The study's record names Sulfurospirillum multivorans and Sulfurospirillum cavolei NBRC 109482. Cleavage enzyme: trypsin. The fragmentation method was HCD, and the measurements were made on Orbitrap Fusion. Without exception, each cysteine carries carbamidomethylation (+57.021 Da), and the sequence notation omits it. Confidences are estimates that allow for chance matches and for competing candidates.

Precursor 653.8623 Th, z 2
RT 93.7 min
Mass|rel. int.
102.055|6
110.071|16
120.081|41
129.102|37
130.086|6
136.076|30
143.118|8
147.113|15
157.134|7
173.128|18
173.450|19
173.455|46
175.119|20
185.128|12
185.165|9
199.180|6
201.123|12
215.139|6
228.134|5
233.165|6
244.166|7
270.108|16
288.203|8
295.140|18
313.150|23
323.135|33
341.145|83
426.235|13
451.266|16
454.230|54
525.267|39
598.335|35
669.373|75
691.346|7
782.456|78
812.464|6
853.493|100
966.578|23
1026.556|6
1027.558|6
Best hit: [Gln->pyro-Glu]-QASALALAFYLR (secure, 99%)
Modifications: cyclisation to pyroglutamate on the N-terminus
Monoisotopic mass: 1305.7081 Da
Bond coverage: 9 of 11
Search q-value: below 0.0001
Species: Sulfurospirillum multivorans
Peak assignments: {"imm(F)": 120.081, "imm(Y)": 136.076, "int. AL-CO": 157.134, "y1": 175.119, "int. AL": 185.128, "b3": 270.108, "y2": 288.203, "a4": 313.150, "b4-H2O": 323.135, "b4": 341.145, "a5": 426.235, "y3": 451.266, "b5": 454.230, "b6": 525.267, "y4": 598.335, "y5": 669.373, "y6": 782.456, "y7": 853.493, "y8": 966.578}